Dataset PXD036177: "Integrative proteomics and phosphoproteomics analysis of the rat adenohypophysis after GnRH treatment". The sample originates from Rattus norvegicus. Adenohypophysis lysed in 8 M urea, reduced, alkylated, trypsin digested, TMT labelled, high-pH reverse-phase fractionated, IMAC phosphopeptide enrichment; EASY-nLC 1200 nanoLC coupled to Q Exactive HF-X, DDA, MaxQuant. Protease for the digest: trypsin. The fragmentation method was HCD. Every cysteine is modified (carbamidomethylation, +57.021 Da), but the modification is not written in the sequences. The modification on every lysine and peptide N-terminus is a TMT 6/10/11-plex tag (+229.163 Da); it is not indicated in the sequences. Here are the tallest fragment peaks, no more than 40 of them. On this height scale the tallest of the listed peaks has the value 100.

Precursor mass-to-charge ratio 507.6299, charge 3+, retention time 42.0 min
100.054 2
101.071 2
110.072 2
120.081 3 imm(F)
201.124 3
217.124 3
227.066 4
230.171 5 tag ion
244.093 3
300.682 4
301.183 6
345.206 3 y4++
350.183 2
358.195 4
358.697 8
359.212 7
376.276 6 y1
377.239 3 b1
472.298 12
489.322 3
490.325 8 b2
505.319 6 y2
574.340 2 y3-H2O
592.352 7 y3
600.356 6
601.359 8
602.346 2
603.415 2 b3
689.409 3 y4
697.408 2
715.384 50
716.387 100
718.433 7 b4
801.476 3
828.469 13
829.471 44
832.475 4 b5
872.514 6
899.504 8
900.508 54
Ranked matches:
- FLIDNPSEK - 0.90
Molecular formula: C64[13C]8H115N13[15N]2O20
Calculated mass: 1519.8652 Da
Bond coverage: 8 of 8
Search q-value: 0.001